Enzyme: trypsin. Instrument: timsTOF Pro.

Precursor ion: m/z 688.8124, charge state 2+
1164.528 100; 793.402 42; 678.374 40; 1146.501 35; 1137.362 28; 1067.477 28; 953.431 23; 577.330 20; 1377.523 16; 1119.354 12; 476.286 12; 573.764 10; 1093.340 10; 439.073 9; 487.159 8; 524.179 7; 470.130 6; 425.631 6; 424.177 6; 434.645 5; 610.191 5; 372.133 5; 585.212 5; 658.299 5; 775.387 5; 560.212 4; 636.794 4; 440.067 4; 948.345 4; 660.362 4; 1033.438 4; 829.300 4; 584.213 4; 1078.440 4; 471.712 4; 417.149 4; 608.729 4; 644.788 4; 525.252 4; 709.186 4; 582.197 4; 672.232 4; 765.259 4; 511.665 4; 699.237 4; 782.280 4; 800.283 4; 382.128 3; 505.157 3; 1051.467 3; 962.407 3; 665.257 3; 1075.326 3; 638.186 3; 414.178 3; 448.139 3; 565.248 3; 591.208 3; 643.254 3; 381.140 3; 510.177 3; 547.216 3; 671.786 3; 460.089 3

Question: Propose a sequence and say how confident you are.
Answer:
#1 [Gln->pyro-Glu]-QTPNC[Carbamidomethyl]DTTSLTR	almost certain, 99%

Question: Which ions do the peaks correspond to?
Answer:
mz,ion
372.133,int. PNC[Carbamidomethyl]
424.177,b(4)
476.286,y(4)
487.159,int. PNC[Carbamidomethyl]D
573.764,y(10)-H2O++
577.330,y(5)
584.213,b(5)
660.362,y(6)-H2O
678.374,y(6)
699.237,b(6)
775.387,y(7)-H2O
782.280,b(7)-H2O
793.402,y(7)
800.283,b(7)
953.431,y(8)
1067.477,y(9)
1146.501,y(10)-H2O
1164.528,y(10)